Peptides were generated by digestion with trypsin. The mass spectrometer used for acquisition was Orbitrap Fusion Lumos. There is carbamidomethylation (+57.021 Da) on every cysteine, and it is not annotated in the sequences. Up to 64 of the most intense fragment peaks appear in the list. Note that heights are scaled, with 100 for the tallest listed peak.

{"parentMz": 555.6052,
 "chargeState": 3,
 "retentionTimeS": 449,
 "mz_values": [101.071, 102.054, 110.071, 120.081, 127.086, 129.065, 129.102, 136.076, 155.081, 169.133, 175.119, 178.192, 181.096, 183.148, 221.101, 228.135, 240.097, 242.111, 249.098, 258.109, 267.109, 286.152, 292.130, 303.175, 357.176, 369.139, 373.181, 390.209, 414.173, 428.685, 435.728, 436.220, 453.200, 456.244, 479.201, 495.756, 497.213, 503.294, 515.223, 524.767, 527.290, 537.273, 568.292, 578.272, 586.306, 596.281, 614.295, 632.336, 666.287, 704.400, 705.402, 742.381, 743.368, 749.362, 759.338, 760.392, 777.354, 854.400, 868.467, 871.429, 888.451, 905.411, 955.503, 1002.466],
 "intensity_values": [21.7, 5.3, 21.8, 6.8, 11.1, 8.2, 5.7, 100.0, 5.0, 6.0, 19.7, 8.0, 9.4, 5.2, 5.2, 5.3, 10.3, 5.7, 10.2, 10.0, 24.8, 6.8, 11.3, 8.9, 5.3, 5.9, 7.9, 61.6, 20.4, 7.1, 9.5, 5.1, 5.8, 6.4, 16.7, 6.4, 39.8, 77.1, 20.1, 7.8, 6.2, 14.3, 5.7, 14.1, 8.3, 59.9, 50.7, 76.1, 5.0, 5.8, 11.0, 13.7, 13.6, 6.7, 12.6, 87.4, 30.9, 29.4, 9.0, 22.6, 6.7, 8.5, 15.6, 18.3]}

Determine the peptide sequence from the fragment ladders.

Charge 3+ and m/z 555.6052 put the neutral mass of the precursor at 1663.794 Da.

Stepping through the y ions from the C-terminus, beginning from water plus a proton (19.018):
y1 175.119: +156.101 = R
y2 303.175: +128.056 = Q
y3 390.209: +87.034 = S
y4 503.294: +113.085 = L/I
y5 632.336: +129.042 = E
y6 760.392: +128.056 = Q
y7 888.451: +128.059 = Q
Step from the final y ion to the whole peptide (MH+): 776.35 = residues not identified by this step

b-ion ladder, read starting at the N-terminus, from a single proton (1.007):
b2 267.109: +266.102 = tentatively E + H, order unknown
b3 414.173: +147.064 = F
b4 515.223: +101.050 = T
b5 614.295: +99.072 = V
b6 777.354: +163.059 = Y
b7 905.411: +128.057 = Q

Combined: <gap 266.102>FTVYQQELSQR. These steps give only the mass of each gap. Read L as L or I.

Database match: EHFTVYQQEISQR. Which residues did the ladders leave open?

Gap 266.102 -> EH (266.102)
The peptide's calculated mass is 1663.795 Da.

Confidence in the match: 99%
Peak annotations:
175.119,y1
303.175,y2
390.209,y3
503.294,y4
632.336,y5
760.392,y6
888.451,y7
267.109,b2
414.173,b3
515.223,b4
614.295,b5
777.354,b6
905.411,b7
286.152,y2-NH3
373.181,y3-NH3
742.381,y6-H2O
743.368,y6-NH3
871.429,y7-NH3
435.728,y7-H2O 2+
436.220,y7-NH3 2+
249.098,b2-H2O
497.213,b4-H2O
596.281,b5-H2O
759.338,b6-H2O
102.054,a1
749.362,a6
240.097,int(QE-H2O)
258.109,int(QE)
292.130,int(YQ)
101.071,imm. Q
110.071,imm. H
120.081,imm. F
136.076,imm. Y